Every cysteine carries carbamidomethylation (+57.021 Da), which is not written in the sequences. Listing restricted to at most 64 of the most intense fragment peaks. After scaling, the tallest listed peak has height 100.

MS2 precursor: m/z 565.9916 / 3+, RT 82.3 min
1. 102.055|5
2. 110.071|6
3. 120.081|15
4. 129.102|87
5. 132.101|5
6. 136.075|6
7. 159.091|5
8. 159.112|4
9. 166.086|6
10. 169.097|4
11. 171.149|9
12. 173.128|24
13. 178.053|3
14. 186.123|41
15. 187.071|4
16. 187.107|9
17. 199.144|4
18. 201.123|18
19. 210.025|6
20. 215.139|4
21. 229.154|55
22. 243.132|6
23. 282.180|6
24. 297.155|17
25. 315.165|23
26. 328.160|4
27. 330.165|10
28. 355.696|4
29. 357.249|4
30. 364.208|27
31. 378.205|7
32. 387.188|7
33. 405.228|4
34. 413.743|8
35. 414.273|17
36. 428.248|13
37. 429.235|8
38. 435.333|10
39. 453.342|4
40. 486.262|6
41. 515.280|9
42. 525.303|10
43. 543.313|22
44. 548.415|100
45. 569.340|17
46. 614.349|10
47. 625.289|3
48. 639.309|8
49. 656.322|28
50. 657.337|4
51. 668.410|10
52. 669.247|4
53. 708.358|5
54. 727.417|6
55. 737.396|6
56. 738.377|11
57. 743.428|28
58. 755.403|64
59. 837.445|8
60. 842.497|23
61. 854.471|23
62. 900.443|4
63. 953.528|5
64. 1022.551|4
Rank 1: GEKLGGNVVVSLEGKPL (0.99)
Theoretical neutral mass: 1694.9567 Da | Error: -2.2 ppm | Share of listed intensity explained: 56% | Backbone bonds with an ion: 11 of 16 | Taxon: Homo sapiens
Peak assignments:
| m/z | ion |
|---|---|
| 102.055 | imm E |
| 132.101 | y1 |
| 159.112 | internal VS-CO |
| 169.097 | internal VS-H2O |
| 171.149 | internal VV-CO |
| 173.128 | internal SL-CO |
| 186.123 | internal GK |
| 187.071 | b2 |
| 187.107 | internal VS |
| 199.144 | internal VV |
| 201.123 | internal SL |
| 215.139 | internal LE-CO |
| 229.154 | y2 |
| 243.132 | internal LE |
| 297.155 | b3-H2O |
| 315.165 | b3 |
| 328.160 | internal GGNV |
| 330.165 | internal SLE |
| 357.249 | y3 |
| 378.205 | b8^2 |
| 387.188 | internal SLEG |
| 414.273 | y4 |
| 428.248 | b4 |
| 429.235 | internal VSLE |
| 525.303 | y5-H2O |
| 543.313 | y5 |
| 639.309 | b7-NH3 |
| 737.396 | b8-H2O |
| 738.377 | b8-NH3 |
| 743.428 | y7 |
| 755.403 | b8 |
| 837.445 | b9-NH3 |
| 842.497 | y8 |
| 854.471 | b9 |
| 1022.551 | b11-H2O |

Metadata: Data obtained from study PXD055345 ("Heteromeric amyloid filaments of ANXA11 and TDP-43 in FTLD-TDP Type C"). Species sampled: Homo sapiens. Sample details: material: prefrontal cortex, sarkosyl-insoluble filament extract; clinical group: FTLD-TDP type C; extract: sarkosyl-insoluble, chymotrypsin digest; fraction: 4. Cleavage enzyme: chymotrypsin. Spectra were acquired by HCD fragmentation; the instrument was Q Exactive Plus.